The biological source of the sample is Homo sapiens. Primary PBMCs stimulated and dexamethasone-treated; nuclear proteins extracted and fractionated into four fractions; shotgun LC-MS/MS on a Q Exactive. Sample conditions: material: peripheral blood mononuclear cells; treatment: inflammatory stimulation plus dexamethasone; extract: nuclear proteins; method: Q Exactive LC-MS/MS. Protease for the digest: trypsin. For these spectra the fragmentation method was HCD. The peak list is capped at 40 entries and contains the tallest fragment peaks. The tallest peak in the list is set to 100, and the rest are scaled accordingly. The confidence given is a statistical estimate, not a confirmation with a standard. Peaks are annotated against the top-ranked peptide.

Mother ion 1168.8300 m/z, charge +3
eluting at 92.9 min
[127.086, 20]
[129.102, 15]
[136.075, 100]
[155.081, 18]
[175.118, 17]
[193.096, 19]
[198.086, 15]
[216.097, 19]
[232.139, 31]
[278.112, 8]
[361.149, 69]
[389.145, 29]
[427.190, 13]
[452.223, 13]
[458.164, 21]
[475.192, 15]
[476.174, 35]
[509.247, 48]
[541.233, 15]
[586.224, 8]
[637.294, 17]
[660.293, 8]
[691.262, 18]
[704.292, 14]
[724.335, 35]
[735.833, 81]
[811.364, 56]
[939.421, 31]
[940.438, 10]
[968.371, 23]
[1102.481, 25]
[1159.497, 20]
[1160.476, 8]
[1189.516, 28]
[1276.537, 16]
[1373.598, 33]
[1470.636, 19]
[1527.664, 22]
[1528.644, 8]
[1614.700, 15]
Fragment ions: 127.09 -> int. PG-28; 136.08 -> Imm-Y; 155.08 -> int. PG; 175.12 -> y1; 198.09 -> int. SQ-18; 216.10 -> int. SQ; 232.14 -> y2; 278.11 -> int. NY; 389.15 -> b4-17; 427.19 -> int. PGSGQ; 452.22 -> y4; 475.19 -> b5-18; 476.17 -> b5-17; 509.25 -> y5; 541.23 -> int. PGSGQN; 637.29 -> y6; 660.29 -> int. PPSSYQ; 691.26 -> b7-17; 724.34 -> y7; 735.83 -> y14^2; 811.36 -> y8; 939.42 -> y9; 968.37 -> b9-17; 1102.48 -> y10; 1159.50 -> y23^2; 1189.52 -> y11; 1276.54 -> y12; 1373.60 -> y13; 1470.64 -> y14; 1527.66 -> y15; 1614.70 -> y16
Rank 1: QGGYSQSNYNSPGSGQNYSGPPSSYQSSQGGYGR via the M+1 peak
Certainty: 85%
Competing matches: anything else 15%
Modified residues: none
Molecular formula: C146H207N45O57
Monoisotopic mass: 3502.4682 Da
Protein: Interleukin enhancer-binding factor 3 (ILF3, Q12906)
Protein positions: 850-883
Precursor neutral mass: 3503.468 Da (M+1 peak)